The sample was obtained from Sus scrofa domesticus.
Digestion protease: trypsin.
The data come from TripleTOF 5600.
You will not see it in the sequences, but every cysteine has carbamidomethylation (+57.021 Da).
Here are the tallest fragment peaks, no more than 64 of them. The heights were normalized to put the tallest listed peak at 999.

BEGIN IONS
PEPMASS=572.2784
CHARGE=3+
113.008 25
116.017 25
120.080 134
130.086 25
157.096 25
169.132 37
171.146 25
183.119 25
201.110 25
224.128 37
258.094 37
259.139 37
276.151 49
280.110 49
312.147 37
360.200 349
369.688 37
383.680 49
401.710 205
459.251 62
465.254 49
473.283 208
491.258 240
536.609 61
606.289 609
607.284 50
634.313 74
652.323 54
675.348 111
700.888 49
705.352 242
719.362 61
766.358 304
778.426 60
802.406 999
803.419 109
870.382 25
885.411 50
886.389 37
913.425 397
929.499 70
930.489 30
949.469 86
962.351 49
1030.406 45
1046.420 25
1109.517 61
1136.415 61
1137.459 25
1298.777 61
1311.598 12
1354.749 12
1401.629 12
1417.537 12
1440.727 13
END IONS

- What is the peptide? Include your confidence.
  KTTGAFCFPVDSQTR
Chance of being right: 99%
Other possibilities: none close

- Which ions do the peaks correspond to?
  m/z 120.080: F immonium
m/z 157.096: b3-H2O^2
m/z 259.139: y2-NH3
m/z 383.680: b7^2
m/z 401.710: y7^2
m/z 459.251: b5
m/z 491.258: y4
m/z 606.289: y5
m/z 705.352: y6
m/z 766.358: b7
m/z 802.406: y7
m/z 913.425: b8
m/z 949.469: y8
m/z 1109.517: y9
m/z 1311.598: b12

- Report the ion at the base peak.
  The m/z 802.406 peak is y7, meaning the last 7 residues (PVDSQTR), charge 1+.

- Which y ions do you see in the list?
  y4, y5, y6, y7, y8 and y9.